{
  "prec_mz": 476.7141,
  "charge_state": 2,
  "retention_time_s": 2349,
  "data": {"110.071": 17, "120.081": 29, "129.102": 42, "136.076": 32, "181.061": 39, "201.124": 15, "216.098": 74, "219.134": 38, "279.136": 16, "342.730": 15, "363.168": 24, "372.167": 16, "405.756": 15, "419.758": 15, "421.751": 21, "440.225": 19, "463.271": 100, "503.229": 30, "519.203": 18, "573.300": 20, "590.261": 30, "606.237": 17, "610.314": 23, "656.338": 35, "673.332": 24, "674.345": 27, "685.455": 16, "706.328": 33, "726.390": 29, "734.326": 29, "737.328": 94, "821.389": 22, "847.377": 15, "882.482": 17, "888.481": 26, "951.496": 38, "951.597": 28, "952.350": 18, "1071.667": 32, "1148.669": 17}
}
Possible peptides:
1. SQFSHM[Oxidation]SL (0.99)
PTMs: oxidation on M6
Chemical formula: C40H61N11O14S
Monoisotopic mass: 951.4120 Da
Backbone bonds with an ion: 4 of 7
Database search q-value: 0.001
Source protein: R3H domain-containing protein 1 (R3HDM1, Q15032)
Precursor neutral mass: 951.414 Da
Order not shown by the fragments: S1-Q2, H5-M6, S7-L8
Peak labels:
| m/z | ion |
|---|---|
| 110.071 | imm. H |
| 120.081 | imm. F |
| 201.124 | y2-H2O |
| 216.098 | b2 |
| 219.134 | y2 |
| 363.168 | b3 |
| 372.167 | int. FSH |
| 503.229 | y4 |
| 519.203 | int. FSHM[Oxidation] |
| 590.261 | y5 |
| 673.332 | y6-CH4SO |
| 737.328 | y6 |
| 847.377 | y7-H2O |

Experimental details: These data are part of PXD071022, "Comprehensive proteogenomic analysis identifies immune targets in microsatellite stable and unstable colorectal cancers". Source species: Homo sapiens. The sample: material: primary tumor tissue (colon); clinical group: colorectal adenocarcinoma; extract: HLA class I peptides (W6/32 immunoprecipitation). There was no protease digestion in this experiment. Measured on Orbitrap Ascend.